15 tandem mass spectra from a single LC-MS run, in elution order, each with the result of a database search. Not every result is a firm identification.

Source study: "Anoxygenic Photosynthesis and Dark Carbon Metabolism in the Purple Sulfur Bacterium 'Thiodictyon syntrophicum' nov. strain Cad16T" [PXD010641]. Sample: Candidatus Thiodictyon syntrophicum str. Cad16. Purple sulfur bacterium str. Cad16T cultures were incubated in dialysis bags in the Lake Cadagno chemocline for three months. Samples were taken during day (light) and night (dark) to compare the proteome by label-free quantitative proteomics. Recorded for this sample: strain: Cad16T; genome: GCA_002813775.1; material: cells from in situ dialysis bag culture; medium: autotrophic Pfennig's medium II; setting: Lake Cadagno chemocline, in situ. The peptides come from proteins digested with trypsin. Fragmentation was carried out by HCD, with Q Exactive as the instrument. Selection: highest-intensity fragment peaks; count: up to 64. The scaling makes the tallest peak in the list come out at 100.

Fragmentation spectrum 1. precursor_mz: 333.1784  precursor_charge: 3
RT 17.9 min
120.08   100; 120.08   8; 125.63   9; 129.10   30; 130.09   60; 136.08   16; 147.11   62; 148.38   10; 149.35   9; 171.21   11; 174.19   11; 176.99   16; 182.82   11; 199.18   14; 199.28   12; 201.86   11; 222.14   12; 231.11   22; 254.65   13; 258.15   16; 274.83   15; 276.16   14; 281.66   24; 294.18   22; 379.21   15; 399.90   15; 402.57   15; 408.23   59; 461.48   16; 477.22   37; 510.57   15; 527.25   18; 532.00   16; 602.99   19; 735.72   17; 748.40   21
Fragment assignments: 147.11 y1 +K | 294.18 y2 +F | 408.23 y4 +GG | 477.22 b6 | 129.10 y1-H2O | 130.09 y1-NH3 | 120.08 imm(F)
Proposed peptide: AGHGPGIGGFK
Probability correct: 0.80

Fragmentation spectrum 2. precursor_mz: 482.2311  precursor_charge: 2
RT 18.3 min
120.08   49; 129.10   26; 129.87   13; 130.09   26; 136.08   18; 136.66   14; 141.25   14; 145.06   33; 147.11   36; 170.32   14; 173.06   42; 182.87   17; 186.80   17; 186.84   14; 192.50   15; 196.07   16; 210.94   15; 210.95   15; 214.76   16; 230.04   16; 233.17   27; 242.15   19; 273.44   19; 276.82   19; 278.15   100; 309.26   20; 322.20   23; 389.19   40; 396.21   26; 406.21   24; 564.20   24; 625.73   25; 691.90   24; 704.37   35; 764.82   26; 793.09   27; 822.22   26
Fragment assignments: 147.11 y1 +K | 278.15 y2 +M | 406.21 y3 +Q | 704.37 y6 +GQI | 396.21 y7++ +S | 173.06 b2 +DG | 129.10 y1-H2O | 130.09 y1-NH3 | 389.19 y3-NH3 | 145.06 a2
Proposed peptide: DGSGQIQMK
Probability correct: 0.85
Protein's organism: Candidatus Thiodictyon

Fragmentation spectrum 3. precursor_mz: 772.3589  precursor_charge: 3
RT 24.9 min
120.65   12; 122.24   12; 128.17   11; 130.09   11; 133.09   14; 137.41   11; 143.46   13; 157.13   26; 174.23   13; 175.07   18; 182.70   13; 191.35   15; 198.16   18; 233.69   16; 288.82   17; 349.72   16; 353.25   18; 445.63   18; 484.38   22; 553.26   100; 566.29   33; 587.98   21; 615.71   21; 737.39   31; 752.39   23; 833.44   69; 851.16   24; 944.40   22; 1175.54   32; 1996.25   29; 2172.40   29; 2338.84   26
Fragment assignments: none
Proposed peptide: no peptide assigned

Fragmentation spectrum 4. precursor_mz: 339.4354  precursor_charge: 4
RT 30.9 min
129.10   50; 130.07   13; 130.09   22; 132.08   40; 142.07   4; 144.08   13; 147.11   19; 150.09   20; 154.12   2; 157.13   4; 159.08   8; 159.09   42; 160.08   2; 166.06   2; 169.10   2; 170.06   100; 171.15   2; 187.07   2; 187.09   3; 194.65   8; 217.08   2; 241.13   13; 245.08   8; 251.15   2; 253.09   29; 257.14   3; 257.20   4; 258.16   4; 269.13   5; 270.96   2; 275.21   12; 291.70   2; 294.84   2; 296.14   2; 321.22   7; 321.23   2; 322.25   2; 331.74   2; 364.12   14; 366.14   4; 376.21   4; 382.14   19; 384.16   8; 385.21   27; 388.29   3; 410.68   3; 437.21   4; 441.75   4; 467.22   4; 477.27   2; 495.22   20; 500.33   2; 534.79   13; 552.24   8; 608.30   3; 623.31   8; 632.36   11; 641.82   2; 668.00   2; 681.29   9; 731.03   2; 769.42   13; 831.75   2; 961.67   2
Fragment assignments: none
Proposed peptide: unknown

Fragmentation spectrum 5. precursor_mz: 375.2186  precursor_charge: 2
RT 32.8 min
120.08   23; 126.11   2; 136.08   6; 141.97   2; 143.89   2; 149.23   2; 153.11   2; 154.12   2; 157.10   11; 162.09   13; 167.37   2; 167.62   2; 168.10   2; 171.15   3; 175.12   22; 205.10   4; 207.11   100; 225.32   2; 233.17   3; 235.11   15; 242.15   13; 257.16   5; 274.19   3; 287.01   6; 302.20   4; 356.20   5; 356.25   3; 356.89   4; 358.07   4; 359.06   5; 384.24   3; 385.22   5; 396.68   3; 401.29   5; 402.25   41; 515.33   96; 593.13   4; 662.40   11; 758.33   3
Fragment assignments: 175.12 y1 +R | 402.25 y4 +GIG | 515.33 y5 +I | 662.40 y6 +F | 235.11 b2 +SF | 384.24 y4-H2O | 385.22 y4-NH3 | 207.11 a2 | 120.08 imm(F)
Proposed peptide: SFIGIGR
Probability correct: 0.75

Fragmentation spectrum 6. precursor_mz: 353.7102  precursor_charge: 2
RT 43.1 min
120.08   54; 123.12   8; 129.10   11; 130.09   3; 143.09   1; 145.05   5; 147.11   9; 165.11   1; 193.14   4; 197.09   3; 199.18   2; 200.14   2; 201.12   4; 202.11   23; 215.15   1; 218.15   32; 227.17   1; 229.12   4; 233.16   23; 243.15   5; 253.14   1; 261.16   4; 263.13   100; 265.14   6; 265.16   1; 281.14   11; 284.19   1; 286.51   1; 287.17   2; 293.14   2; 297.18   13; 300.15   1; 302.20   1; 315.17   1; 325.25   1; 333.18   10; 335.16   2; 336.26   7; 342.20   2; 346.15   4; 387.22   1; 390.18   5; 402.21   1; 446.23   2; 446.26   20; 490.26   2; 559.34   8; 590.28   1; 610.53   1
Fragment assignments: none
Proposed peptide: unidentified

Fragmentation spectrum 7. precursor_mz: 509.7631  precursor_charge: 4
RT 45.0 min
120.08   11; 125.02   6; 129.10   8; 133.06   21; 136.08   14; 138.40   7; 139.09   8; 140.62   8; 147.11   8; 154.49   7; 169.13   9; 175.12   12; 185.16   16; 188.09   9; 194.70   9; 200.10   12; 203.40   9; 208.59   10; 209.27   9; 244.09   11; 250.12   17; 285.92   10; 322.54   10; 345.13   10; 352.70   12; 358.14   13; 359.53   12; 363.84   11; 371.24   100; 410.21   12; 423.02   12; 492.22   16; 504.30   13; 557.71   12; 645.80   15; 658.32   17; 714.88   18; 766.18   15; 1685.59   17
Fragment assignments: 175.12 y1 +R | 371.24 y3 +PV | 714.88 y13++ | 200.10 b2 +AQ
Proposed peptide: AQGDVHPVGNPHLDLDPVR
Probability correct: 0.60

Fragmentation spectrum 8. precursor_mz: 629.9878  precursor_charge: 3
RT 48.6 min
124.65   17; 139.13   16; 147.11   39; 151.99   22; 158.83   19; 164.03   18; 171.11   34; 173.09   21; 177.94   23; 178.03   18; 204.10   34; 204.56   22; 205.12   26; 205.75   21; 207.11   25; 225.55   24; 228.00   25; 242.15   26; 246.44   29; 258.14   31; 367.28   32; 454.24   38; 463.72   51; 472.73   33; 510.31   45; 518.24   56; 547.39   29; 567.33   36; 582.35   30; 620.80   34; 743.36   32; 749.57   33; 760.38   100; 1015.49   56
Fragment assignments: 147.11 y1 +K | 760.38 y6 | 518.24 b4 | 472.73 b8++ | 1015.49 b9 +A | 258.14 y2-H2O | 743.36 y6-NH3 | 620.80 y11-NH3++ | 454.24 b4-CH4SO | 567.33 b5-CH4SO | 463.72 b8-H2O++
Proposed peptide: M[+15.9949]RVDLPSEAIQEQVEK
Probability correct: 0.90
Protein's organism: Candidatus Thiodictyon

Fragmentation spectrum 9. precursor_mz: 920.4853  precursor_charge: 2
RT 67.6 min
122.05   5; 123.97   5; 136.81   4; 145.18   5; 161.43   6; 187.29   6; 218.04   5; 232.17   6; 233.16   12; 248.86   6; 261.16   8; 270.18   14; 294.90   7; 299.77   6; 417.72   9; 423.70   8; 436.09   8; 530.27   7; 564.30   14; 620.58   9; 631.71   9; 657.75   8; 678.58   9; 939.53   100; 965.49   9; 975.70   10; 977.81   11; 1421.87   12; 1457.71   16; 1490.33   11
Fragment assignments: 939.53 y8 | 1457.71 y13 | 270.18 b3 +VAV
Proposed peptide: VAVIMDGSQPPITENLR
Probability correct: 0.60

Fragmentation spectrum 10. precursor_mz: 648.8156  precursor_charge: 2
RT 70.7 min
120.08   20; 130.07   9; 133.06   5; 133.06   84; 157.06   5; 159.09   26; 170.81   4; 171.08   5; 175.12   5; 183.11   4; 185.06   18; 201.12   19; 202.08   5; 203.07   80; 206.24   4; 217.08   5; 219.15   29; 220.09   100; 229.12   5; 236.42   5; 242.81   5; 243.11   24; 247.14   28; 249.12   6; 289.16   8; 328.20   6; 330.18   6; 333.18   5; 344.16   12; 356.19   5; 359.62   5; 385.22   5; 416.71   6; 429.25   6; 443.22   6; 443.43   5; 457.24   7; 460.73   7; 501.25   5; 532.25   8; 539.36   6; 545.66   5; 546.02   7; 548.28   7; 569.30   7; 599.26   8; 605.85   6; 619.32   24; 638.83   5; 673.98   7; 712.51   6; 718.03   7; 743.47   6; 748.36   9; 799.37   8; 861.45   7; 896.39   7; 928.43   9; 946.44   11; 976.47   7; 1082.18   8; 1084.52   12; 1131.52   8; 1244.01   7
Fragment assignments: none
Proposed peptide: no peptide assigned

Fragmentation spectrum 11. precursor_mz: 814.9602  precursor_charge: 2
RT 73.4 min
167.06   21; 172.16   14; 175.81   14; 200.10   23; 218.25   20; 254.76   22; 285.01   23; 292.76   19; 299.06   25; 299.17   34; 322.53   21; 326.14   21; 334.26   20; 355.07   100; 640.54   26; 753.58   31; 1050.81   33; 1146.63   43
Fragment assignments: 1146.63 y11 | 200.10 b2 +QA | 299.17 b3 +V
Proposed peptide: QAVLAGGSLALVNPYR
Probability correct: 0.60

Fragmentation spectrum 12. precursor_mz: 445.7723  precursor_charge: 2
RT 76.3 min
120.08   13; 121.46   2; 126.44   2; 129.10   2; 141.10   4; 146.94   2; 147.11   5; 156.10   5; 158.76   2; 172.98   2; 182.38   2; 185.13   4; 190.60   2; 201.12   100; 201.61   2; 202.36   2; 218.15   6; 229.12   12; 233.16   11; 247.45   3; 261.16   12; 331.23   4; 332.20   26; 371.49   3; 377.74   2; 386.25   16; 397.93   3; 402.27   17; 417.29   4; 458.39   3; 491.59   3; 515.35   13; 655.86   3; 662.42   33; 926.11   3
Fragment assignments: 147.11 y1 +K | 218.15 y2 +A | 331.23 y3 +L | 402.27 y4 +A | 515.35 y5 +L | 662.42 y6 +F | 229.12 b2 +DI | 129.10 y1-H2O | 201.12 a2 | 185.13 LA internal | 233.16 IF-CO internal | 261.16 IF internal | 332.20 FLA internal | 120.08 imm(F)
Proposed peptide: DIFLALAK
Probability correct: 0.98
Protein's organism: Candidatus Thiodictyon

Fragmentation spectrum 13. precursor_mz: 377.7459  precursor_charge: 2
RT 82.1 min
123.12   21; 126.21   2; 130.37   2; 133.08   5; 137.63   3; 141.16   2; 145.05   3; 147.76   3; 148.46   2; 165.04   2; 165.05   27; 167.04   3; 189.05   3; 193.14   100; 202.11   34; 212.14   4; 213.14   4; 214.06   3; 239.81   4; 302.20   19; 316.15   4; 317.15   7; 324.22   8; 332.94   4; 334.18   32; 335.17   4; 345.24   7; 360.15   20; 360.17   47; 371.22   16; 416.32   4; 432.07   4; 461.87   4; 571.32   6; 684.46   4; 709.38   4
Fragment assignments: none
Proposed peptide: unassigned

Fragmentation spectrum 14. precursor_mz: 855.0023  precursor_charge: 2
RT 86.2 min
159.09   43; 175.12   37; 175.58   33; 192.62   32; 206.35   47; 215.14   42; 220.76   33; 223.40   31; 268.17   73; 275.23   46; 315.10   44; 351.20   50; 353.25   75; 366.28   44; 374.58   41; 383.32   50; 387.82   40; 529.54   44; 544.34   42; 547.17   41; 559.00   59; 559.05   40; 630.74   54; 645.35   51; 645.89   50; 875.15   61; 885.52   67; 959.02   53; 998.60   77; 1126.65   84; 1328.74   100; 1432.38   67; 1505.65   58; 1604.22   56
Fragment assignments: 175.12 y1 +R | 885.52 y8 | 998.60 y9 +I | 1126.65 y11 +GA | 1328.74 y13 +TT | 268.17 b3 +LPG
Proposed peptide: LPGLTTGAIVLNAELAR
Probability correct: 0.90
Protein's organism: Candidatus Thiodictyon

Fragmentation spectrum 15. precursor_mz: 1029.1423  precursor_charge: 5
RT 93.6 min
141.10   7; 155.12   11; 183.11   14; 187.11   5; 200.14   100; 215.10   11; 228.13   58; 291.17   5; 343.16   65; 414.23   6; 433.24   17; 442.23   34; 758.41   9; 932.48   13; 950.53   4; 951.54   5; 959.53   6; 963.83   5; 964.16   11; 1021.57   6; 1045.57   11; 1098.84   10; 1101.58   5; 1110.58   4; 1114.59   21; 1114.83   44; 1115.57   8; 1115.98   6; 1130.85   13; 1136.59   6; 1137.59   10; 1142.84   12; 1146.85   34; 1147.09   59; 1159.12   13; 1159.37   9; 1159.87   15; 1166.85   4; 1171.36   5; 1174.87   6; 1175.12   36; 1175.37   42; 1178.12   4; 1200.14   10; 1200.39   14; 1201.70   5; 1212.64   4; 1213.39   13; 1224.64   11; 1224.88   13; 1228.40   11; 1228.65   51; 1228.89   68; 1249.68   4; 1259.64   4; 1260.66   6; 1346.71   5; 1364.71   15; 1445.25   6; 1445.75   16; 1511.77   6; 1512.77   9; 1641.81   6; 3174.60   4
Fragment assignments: none
Proposed peptide: no confident match